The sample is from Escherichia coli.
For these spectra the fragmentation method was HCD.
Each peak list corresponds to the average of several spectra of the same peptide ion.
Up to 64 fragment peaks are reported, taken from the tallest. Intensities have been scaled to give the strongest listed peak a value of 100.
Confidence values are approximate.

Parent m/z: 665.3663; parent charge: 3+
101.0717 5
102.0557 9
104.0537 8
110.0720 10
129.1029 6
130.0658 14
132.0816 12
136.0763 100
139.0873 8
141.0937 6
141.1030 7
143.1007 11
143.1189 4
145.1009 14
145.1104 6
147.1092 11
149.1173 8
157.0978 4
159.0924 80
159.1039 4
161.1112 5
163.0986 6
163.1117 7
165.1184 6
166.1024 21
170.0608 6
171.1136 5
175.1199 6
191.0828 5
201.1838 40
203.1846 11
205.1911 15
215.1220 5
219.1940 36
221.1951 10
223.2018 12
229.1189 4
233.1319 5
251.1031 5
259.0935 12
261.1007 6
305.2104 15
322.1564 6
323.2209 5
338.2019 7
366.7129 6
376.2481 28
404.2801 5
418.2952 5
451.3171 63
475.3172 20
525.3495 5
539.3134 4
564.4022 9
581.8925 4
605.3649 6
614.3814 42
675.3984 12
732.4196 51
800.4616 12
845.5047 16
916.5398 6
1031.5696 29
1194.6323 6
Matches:
1. (itraq8)-AVEAGIADYWYK(itraq8): almost certain, 99%
Elemental formula: C80[13C]14H140N20[15N]2O25
Intensity explained: 55%
Order not fixed by the main ion series: E3-A4
Fragment assignments:
- 136.08: Y immonium
- 159.09: W immonium
- 451.32: y1
- 732.42: b5
- 614.38: y2
- 1031.57: b8
- 376.25: b1
- 475.32: b2
- 845.50: b6
- 305.21: whole tag
- 675.40: b4
- 800.46: y3
- 102.06: E immonium
- 1194.63: b9
- 916.54: b7
- 171.11: int. GI
- 229.12: int. VE
- 143.12: int. GI-28